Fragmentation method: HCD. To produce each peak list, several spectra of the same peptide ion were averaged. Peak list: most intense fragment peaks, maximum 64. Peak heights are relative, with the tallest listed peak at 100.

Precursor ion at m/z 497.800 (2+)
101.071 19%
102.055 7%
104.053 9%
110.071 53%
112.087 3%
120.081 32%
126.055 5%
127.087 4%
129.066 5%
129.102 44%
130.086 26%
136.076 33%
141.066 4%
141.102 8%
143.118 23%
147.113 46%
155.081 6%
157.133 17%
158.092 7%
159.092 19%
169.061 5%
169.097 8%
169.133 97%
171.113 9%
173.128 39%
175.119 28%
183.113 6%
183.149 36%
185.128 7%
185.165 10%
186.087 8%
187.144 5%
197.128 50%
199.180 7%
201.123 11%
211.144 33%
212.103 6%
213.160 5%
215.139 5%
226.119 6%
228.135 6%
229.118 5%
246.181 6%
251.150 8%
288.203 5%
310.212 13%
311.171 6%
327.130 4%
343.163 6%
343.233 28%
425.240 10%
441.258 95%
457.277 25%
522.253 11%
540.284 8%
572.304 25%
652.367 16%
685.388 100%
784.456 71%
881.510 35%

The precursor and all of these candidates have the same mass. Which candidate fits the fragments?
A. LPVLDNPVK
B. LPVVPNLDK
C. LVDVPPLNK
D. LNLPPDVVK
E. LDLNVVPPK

LPVLDNPVK (A).

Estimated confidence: confident, 99%
Labelled peaks: 685.388 y6; 169.133 PV-CO internal; 441.258 y8^2; 784.456 y7; 197.128 PV internal; 147.113 y1; 129.102 y1-H2O; 183.149 a2; 881.510 y8; 211.144 b2; 343.233 y3; 130.086 y1-NH3; 572.304 y5; 457.277 y4; 652.367 b6; 310.212 b3; 201.123 LD-CO internal; 185.165 VL-CO internal; 425.240 PVLD internal; 343.163 LDN internal; 246.181 y2; 311.171 NPV internal; 212.103 NP internal; 229.118 LD internal; 213.160 VL internal; 327.130 DNP internal